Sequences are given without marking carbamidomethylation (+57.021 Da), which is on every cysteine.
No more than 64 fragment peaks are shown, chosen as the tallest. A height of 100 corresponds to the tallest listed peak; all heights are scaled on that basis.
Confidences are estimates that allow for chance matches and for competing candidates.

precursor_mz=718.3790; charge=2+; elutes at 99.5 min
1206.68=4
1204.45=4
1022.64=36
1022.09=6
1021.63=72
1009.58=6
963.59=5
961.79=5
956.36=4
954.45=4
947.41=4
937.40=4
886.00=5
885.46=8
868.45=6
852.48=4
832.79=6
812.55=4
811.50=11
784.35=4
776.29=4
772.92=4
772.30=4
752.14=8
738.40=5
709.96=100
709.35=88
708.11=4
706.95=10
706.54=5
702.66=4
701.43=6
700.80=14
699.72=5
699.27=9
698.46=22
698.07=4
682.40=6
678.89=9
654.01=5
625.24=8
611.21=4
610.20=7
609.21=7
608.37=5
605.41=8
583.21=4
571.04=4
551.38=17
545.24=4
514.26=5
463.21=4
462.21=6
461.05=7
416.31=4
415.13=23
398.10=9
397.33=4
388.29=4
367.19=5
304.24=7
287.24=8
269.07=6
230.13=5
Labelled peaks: 388.29 = y3 | 551.38 = y4 | 698.46 = y5 | 811.50 = y6 | 1021.63 = y8 | 1206.68 = y10 | 230.13 = b2 | 287.24 = b3 | 415.13 = b4 | 625.24 = b6 | 738.40 = b7 | 885.46 = b8 | 269.07 = b3-H2O | 398.10 = b4-NH3 | 608.37 = b6-NH3 | 868.45 = b8-NH3 | 709.35 = prec-H2O++ | 416.31 = b4 isotope | 699.27 = y5 isotope | 812.55 = y6 isotope
Leading candidate: DNGQPLLFYQLK - 99%
Calculated monoisotopic mass: 1434.7507 Da | Error: -5.1 ppm | Share of listed intensity explained: 46% | Cleavages seen: 7 of 11 | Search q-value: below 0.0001 | Protein match: Fibronectin type-III domain-containing protein (AB1Y20_019659, A0AB34JV90) | Organism: Prymnesium parvum | Precursor neutral mass: 1434.743 Da | Order not shown by the fragments: D1-N2, P5-L6, Q10-K12

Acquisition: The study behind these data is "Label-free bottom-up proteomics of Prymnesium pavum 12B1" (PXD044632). Sample organism: Prymnesium parvum. The peptides come from proteins digested with trypsin. The peptide ions were fragmented by CID; the mass spectrometer was Orbitrap Fusion. Fragments were measured at unit resolution, so match them within 0.5 m/z.